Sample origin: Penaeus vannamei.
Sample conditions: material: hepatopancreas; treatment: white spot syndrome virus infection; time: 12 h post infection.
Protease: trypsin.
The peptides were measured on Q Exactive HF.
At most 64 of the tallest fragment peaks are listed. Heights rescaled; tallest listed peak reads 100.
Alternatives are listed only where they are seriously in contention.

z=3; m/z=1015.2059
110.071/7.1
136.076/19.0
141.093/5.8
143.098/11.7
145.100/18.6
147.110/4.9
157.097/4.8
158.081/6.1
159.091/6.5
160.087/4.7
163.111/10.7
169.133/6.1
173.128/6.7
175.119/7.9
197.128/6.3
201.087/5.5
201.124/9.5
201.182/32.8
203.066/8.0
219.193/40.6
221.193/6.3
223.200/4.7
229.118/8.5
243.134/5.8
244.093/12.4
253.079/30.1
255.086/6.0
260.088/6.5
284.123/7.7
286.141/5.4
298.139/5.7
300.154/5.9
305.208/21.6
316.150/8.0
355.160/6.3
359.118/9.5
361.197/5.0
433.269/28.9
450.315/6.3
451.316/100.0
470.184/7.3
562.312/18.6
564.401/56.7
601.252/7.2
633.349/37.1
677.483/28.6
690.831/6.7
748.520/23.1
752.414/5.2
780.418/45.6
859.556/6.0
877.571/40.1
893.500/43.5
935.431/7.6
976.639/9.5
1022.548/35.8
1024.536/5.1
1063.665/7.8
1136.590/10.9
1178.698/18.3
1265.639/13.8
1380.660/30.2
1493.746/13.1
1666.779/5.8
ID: [+304.2054]-QEAFLENEDLGDSIDSVEALIK[+304.2054]
Confidence: secure
Mods: an iTRAQ 8-plex tag on the N-terminus and an iTRAQ 8-plex tag on K22; Monoisotopic mass: 3042.5858 Da; Precursor error: +3.3 ppm; Share of listed intensity explained: 67%; Measured neutral mass: 3042.596 Da; Residues whose order the peaks leave open: G11-I14
Peaks accounted for:
y1	451.316
y2	564.401
y3	677.483
y4	748.520
y5	877.571
y6	976.639
y7	1063.665
y8	1178.698
b1	433.269
b2	562.312
b3	633.349
b4	780.418
b5	893.500
b6	1022.548
b7	1136.590
b8	1265.639
b9	1380.660
b10	1493.746
y5-H2O	859.556
int(SI-CO)	173.128
int(EA)	201.087
int(SI)	201.124
int(DS)	203.066
int(DL)	229.118
int(LE)	243.134
int(EN)	244.093
int(GDS)	260.088
int(DLG)	286.141
int(DSI-H2O)	298.139
int(VEA)	300.154
int(DSI)	316.150
int(NED)	359.118